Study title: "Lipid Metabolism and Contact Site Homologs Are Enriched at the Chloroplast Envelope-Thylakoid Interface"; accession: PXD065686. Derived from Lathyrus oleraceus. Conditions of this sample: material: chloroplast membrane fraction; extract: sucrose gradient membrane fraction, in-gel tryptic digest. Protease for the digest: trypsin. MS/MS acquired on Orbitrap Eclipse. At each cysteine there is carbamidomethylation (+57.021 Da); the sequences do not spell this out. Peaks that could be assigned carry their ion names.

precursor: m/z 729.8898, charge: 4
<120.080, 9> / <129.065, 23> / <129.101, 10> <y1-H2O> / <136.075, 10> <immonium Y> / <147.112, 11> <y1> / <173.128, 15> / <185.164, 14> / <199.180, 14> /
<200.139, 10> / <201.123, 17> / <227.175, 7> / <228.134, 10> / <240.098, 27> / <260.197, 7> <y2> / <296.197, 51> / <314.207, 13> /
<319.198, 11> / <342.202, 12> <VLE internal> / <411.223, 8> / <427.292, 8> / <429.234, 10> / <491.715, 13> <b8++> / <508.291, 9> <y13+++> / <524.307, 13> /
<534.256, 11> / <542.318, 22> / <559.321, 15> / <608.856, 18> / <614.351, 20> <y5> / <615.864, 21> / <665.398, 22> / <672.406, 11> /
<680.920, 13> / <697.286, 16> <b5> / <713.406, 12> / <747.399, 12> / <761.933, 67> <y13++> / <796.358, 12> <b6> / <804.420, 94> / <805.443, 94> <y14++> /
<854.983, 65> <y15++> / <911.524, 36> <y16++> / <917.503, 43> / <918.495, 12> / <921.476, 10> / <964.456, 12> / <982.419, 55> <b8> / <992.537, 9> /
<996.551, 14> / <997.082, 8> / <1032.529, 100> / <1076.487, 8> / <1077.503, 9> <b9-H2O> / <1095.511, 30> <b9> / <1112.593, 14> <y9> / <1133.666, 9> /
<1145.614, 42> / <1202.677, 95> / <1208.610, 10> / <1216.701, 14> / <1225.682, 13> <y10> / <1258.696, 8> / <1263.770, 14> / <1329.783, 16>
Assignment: M[+15.9949]KEEYVEGILVSPTVLENRVPEQLK (confidence 0.99)
Chemical formula: C129H214N32O42S; Monoisotopic mass: 2915.5314 Da; Precursor mass error: -0.5 ppm; Intensity explained: 35%; Cleavages seen: 12 of 24; Source protein: Plastid-lipid-associated protein 13 (KIW84_062793, A0A9D4W5Y0); Organism: Pisum sativum; Neutral mass: 2915.530 Da; Order not fixed by the main ion series: M1-Y5, E7-G8, P13-V15, E17-V20, P21-Q23
Another precursor seems to contribute: LSLLDIGNNSLTAK (2+), giving b2 = 201.123; b3 = 314.207; y3 = 319.198; b4 = 427.292; b5 = 542.318; y7 = 747.399; y8 = 804.420; y9 = 917.503; y10 = 1032.529; y11 = 1145.614; y12 = 1258.696